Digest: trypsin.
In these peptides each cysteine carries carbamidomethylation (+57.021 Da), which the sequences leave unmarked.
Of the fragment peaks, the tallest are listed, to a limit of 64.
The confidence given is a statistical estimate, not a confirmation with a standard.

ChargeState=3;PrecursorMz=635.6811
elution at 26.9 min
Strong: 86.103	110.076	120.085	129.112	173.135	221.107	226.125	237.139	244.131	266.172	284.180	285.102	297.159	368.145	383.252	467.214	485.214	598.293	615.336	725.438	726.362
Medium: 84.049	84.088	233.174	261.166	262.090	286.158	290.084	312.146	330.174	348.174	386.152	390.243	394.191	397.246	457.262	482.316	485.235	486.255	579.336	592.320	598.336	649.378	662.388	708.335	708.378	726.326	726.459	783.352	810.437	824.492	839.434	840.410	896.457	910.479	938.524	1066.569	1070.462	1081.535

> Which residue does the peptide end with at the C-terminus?
Lysine, written K.

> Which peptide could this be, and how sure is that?
#1 M[+15.9949]HTVLQIGAGGVGSVVVHK, probability 99%

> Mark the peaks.
244.13 → internal-VGS
284.18 → y2
285.10 → b2
368.15 → b3-18
383.25 → y3
386.15 → b3
467.21 → b4-18
482.32 → y4
485.21 → b4
598.29 → b5
708.34 → b6-18
708.38 → y7-17
725.44 → y7
726.36 → b6
824.49 → y8
839.43 → b7
896.46 → b8
938.52 → y10
1066.57 → y12
1081.54 → b11

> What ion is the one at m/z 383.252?
The ion y3 accounts for m/z 383.252: the last 3 residues (VHK), charge 1+.

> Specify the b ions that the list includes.
b2, b3, b4, b5, b6, b7, b8 and b11.